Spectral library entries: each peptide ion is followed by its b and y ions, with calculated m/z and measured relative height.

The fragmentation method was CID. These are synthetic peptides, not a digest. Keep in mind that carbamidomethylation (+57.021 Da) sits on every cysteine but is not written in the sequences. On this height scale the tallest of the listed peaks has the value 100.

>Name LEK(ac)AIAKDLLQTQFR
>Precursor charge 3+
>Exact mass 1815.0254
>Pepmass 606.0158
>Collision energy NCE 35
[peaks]
175.119 [1.0][y1] 243.134 [16.0][b2] 322.187 [16.0][y2] 340.180 [6.0][y5++]
396.722 [8.0][y6++] 398.750 [1.0][b7++] 413.239 [40.0][b3] 450.246 [23.0][y3]
453.264 [3.0][y7++] 456.263 [15.0][b8++] 484.277 [18.0][b4] 512.805 [28.0][b9++]
551.294 [66.0][y4] 569.348 [37.0][b10++] 574.825 [11.0][y9++] 597.361 [36.0][b5]
633.377 [17.0][b11++] 666.885 [39.0][y11++] 668.398 [15.0][b6] 679.352 [83.0][y5]
683.901 [14.0][b12++] 702.404 [94.0][y12++] 747.930 [6.0][b13++] 787.457 [100.0][y13++]
792.436 [25.0][y6] 796.493 [5.0][b7] 821.464 [4.0][b14++] 851.978 [15.0][y14++]
905.520 [3.0][y7] 911.520 [9.0][b8] 1020.547 [7.0][y8] 1024.604 [34.0][b9]
1137.688 [13.0][b10] 1265.746 [1.0][b11]

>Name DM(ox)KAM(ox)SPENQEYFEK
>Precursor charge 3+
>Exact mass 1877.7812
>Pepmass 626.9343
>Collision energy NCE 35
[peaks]
263.070 [10.0][b2] 276.155 [9.0][y2] 305.122 [3.0][b5++] 348.638 [5.0][b6++]
391.165 [5.0][b3] 397.165 [9.0][b7++] 422.198 [11.0][y6++] 423.224 [29.0][y3]
462.202 [55.0][b4] 479.219 [25.0][y7++] 518.707 [23.0][b9++] 543.741 [2.0][y8++]
582.737 [63.0][b10++] 586.287 [48.0][y4] 592.267 [62.0][y9++] 609.237 [100.0][b5]
635.783 [31.0][y10++] 647.258 [16.0][b11++] 696.269 [46.0][b6] 709.301 [10.0][y11++]
715.330 [58.0][y5] 728.790 [18.0][b12++] 744.819 [14.0][y12++] 793.322 [11.0][b7]
802.324 [14.0][b13++] 808.867 [71.0][y13++] 843.388 [35.0][y6] 866.845 [25.0][b14++]
882.384 [2.0][y14++] 922.365 [18.0][b8] 957.431 [49.0][y7] 1036.407 [4.0][b9]
1086.474 [6.0][y8] 1183.527 [5.0][y9] 1270.559 [2.0][y10]

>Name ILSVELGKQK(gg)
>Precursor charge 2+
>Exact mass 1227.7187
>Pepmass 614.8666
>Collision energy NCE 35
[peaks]
227.175 [10.0][b2] 261.156 [17.0][y1] 314.207 [8.0][b3] 389.214 [10.0][y2]
408.732 [4.0][y6++] 413.276 [2.0][b4] 458.267 [3.0][y7++] 484.792 [5.0][b9++]
501.783 [53.0][y8++] 517.309 [21.0][y3] 542.318 [18.0][b5] 558.325 [41.0][y9++]
574.331 [100.0][y4] 655.403 [20.0][b6] 687.415 [49.0][y5] 712.424 [6.0][b7]
816.457 [48.0][y6] 840.519 [11.0][b8] 915.526 [13.0][y7] 968.578 [23.0][b9]
1002.558 [36.0][y8]

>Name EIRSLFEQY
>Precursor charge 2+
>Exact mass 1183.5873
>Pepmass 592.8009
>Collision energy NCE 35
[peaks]
182.081 [17.0][y1] 243.134 [2.0][b2] 310.140 [26.0][y2] 399.235 [19.0][b3]
438.235 [7.0][b7++] 439.182 [15.0][y3] 471.738 [2.0][y7++] 486.267 [3.0][b4]
502.264 [100.0][b8++] 528.280 [1.0][y8++] 599.351 [16.0][b5] 699.335 [1.0][y5]
746.420 [39.0][b6] 786.367 [12.0][y6] 875.462 [36.0][b7] 942.468 [8.0][y7]
1003.521 [33.0][b8]

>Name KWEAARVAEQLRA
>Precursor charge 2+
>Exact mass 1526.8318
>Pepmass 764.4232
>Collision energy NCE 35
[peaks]
246.156 [1.0][y2] 315.182 [4.0][b2] 344.193 [2.0][y6++] 359.240 [4.0][y3]
371.703 [2.0][b6++] 421.238 [2.0][b7++] 444.224 [5.0][b3] 456.756 [4.0][b8++]
471.778 [2.0][y8++] 487.299 [48.0][y4] 507.296 [17.0][y9++] 515.261 [2.0][b4]
521.277 [4.0][b9++] 542.815 [48.0][y10++] 585.307 [12.0][b10++] 586.298 [10.0][b5]
607.336 [13.0][y11++] 616.341 [10.0][y5] 641.849 [13.0][b11++] 687.378 [18.0][y6]
700.376 [33.0][y12++] 719.899 [100.0][b12++] 742.399 [47.0][b6] 786.447 [24.0][y7]
841.468 [4.0][b7] 912.505 [13.0][b8] 942.548 [5.0][y8] 1013.585 [9.0][y9]
1041.548 [64.0][b9] 1084.622 [3.0][y10] 1169.606 [7.0][b10] 1213.665 [2.0][y11]
1282.690 [8.0][b11]

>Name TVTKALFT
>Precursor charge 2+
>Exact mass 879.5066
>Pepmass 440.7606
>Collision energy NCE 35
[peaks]
201.123 [30.0][b2] 267.134 [7.0][y2] 302.171 [2.0][b3] 340.703 [1.0][y6++]
380.218 [5.0][y3] 381.231 [9.0][b7++] 390.237 [3.0][y7++] 430.266 [1.0][b4]
501.303 [1.0][b5] 579.350 [3.0][y5] 614.387 [8.0][b6] 680.398 [100.0][y6]
761.456 [19.0][b7]

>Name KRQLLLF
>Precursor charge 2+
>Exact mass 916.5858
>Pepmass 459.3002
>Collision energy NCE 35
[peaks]
166.086 [12.0][y1] 263.677 [1.0][b4++] 279.170 [21.0][y2] 285.203 [3.0][b2]
320.219 [19.0][b5++] 376.761 [100.0][b6++] 413.262 [3.0][b3] 526.346 [12.0][b4]
639.430 [48.0][b5] 752.514 [17.0][b6] 789.498 [4.0][y6]

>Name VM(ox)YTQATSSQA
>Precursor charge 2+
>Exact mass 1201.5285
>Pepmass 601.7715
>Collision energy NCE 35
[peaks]
218.114 [8.2][y2] 247.111 [4.1][b2] 305.146 [14.3][y3] 392.178 [59.2][y4]
410.174 [22.4][b3] 493.225 [89.8][y5] 511.222 [16.3][b4] 564.262 [55.1][y6]
639.281 [63.3][b5] 692.321 [24.5][y7] 710.318 [100.0][b6] 793.369 [46.9][y8]
811.365 [100.0][b7] 898.398 [36.7][b8] 956.432 [10.2][y9] 985.430 [16.3][b9]

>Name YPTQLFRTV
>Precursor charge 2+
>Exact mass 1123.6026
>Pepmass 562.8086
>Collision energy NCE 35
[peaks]
219.134 [6.0][y2] 261.123 [20.0][b2] 261.655 [2.0][y4++] 318.197 [4.0][y5++]
362.171 [11.0][b3] 375.235 [24.0][y3] 382.227 [2.0][y6++] 432.751 [22.0][y7++]
453.745 [18.0][b7++] 481.277 [100.0][y8++] 490.230 [20.0][b4] 504.269 [25.0][b8++]
522.303 [94.0][y4] 603.314 [15.0][b5] 635.388 [92.0][y5] 750.382 [8.0][b6]
763.446 [42.0][y6] 864.494 [78.0][y7] 906.483 [12.0][b7] 961.547 [12.0][y8]
1007.531 [1.0][b8]

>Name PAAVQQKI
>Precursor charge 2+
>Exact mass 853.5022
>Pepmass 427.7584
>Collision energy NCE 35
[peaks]
132.102 [11.1][y1] 169.097 [42.8][b2] 240.134 [52.4][b3] 260.197 [14.3][y2]
339.203 [38.1][b4] 362.211 [76.2][b7++] 379.232 [33.3][y7++] 388.255 [11.1][y3]
467.261 [20.6][b5] 516.314 [27.0][y4] 595.320 [39.7][b6] 615.382 [28.6][y5]
686.420 [100.0][y6] 723.415 [31.7][b7] 757.457 [52.4][y7]

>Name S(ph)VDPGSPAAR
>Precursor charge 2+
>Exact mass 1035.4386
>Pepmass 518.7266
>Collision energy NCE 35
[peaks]
175.119 [8.0][y1] 251.143 [3.0][y5++] 267.074 [12.0][b2] 328.180 [16.0][y7++]
382.101 [50.0][b3] 385.693 [9.0][y8++] 414.246 [42.0][y4] 501.278 [14.0][y5]
536.175 [2.0][b5] 558.299 [1.0][y6] 623.207 [17.0][b6] 655.352 [100.0][y7]
770.379 [20.0][y8] 862.334 [5.0][b9]

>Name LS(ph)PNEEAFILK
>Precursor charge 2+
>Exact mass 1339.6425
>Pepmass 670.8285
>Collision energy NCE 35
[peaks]
260.197 [17.0][y2] 281.090 [27.0][b2] 296.197 [5.0][y5++] 360.718 [24.0][y6++]
373.281 [12.0][y3] 378.142 [1.0][b3] 425.239 [2.0][y7++] 482.261 [32.0][y8++]
492.185 [4.0][b4] 520.349 [29.0][y4] 530.787 [100.0][y9++] 591.386 [14.0][y5]
614.286 [37.0][y10++] 621.228 [54.0][b5] 720.429 [22.0][y6] 750.271 [3.0][b6]
821.308 [5.0][b7] 849.472 [11.0][y7] 963.515 [13.0][y8] 968.376 [4.0][b8]
1060.567 [88.0][y9] 1081.460 [7.0][b9] 1194.544 [8.0][b10]

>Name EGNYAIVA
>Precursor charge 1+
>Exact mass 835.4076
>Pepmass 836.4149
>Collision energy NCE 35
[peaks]
464.178 [4.8][b4] 535.215 [21.0][b5] 536.308 [3.2][y5] 648.299 [100.0][b6]
650.351 [16.1][y6] 747.367 [98.4][b7]